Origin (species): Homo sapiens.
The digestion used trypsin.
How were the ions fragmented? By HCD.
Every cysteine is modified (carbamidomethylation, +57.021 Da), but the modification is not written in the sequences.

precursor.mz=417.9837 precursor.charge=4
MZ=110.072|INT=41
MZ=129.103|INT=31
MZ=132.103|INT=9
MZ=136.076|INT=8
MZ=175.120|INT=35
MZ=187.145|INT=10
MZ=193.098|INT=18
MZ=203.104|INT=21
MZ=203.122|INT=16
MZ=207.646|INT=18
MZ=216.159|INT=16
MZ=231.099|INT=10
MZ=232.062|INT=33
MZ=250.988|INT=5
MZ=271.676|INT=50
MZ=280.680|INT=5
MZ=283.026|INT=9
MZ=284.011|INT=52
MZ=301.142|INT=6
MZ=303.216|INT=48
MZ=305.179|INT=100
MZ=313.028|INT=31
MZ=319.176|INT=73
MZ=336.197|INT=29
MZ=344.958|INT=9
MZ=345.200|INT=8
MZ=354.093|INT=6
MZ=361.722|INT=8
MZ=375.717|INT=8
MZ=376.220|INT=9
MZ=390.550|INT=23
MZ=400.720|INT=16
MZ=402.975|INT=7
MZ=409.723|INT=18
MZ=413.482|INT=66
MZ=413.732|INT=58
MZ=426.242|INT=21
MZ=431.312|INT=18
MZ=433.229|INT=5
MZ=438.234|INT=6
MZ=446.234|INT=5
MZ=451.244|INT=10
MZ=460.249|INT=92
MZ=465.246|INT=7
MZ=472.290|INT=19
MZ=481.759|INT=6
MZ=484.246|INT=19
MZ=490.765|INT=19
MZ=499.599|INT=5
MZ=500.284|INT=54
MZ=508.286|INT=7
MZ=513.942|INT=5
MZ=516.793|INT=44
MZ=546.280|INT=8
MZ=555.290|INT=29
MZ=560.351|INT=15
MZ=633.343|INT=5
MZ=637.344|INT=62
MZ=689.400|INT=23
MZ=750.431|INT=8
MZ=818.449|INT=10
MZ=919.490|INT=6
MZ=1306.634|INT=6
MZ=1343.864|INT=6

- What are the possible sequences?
  - IRTEHLTEEEKKR (prob. 99%)

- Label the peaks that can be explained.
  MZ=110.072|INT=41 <imm(H)>
MZ=129.103|INT=31 <unassigned>
MZ=132.103|INT=9 <unassigned>
MZ=136.076|INT=8 <unassigned>
MZ=175.120|INT=35 <y(1)>
MZ=187.145|INT=10 <unassigned>
MZ=193.098|INT=18 <unassigned>
MZ=203.104|INT=21 <TE-CO internal>
MZ=203.122|INT=16 <unassigned>
MZ=207.646|INT=18 <y(3)-NH3++>
MZ=216.159|INT=16 <y(3)++>
MZ=231.099|INT=10 <TE internal>
MZ=232.062|INT=33 <unassigned>
MZ=250.988|INT=5 <unassigned>
MZ=271.676|INT=50 <y(4)-H2O++>
MZ=280.680|INT=5 <y(4)++>
MZ=283.026|INT=9 <unassigned>
MZ=284.011|INT=52 <unassigned>
MZ=301.142|INT=6 <unassigned>
MZ=303.216|INT=48 <y(2)>
MZ=305.179|INT=100 <unassigned>
MZ=313.028|INT=31 <unassigned>
MZ=319.176|INT=73 <b(5)++>
MZ=336.197|INT=29 <y(5)-H2O++>
MZ=344.958|INT=9 <unassigned>
MZ=345.200|INT=8 <y(5)++>
MZ=354.093|INT=6 <unassigned>
MZ=361.722|INT=8 <unassigned>
MZ=375.717|INT=8 <b(6)++>
MZ=376.220|INT=9 <unassigned>
MZ=390.550|INT=23 <y(9)+++>
MZ=400.720|INT=16 <y(6)-H2O++>
MZ=402.975|INT=7 <unassigned>
MZ=409.723|INT=18 <y(6)++>
MZ=413.482|INT=66 <prec-H2O++++>
MZ=413.732|INT=58 <prec-NH3++++>
MZ=426.242|INT=21 <b(7)++>
MZ=431.312|INT=18 <y(3)>
MZ=433.229|INT=5 <unassigned>
MZ=438.234|INT=6 <unassigned>
MZ=446.234|INT=5 <unassigned>
MZ=451.244|INT=10 <y(7)-H2O++>
MZ=460.249|INT=92 <y(7)++>
MZ=465.246|INT=7 <unassigned>
MZ=472.290|INT=19 <a(4)>
MZ=481.759|INT=6 <b(8)-H2O++>
MZ=484.246|INT=19 <unassigned>
MZ=490.765|INT=19 <b(8)++>
MZ=499.599|INT=5 <unassigned>
MZ=500.284|INT=54 <b(4)>
MZ=508.286|INT=7 <unassigned>
MZ=513.942|INT=5 <unassigned>
MZ=516.793|INT=44 <y(8)++>
MZ=546.280|INT=8 <b(9)-H2O++>
MZ=555.290|INT=29 <b(9)++>
MZ=560.351|INT=15 <y(4)>
MZ=633.343|INT=5 <unassigned>
MZ=637.344|INT=62 <b(5)>
MZ=689.400|INT=23 <y(5)>
MZ=750.431|INT=8 <b(6)>
MZ=818.449|INT=10 <y(6)>
MZ=919.490|INT=6 <y(7)>
MZ=1306.634|INT=6 <unassigned>
MZ=1343.864|INT=6 <unassigned>

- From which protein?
  Ankyrin repeat domain-containing protein 13A (ANKRD13A, Q8IZ07), residues 280 to 292.

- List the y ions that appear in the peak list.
  y1, y2, y3, y4, y5, y6, y7, y8 and y9.

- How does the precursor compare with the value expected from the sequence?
  Theoretical m/z = 417.9811, thus error = +6.1 ppm.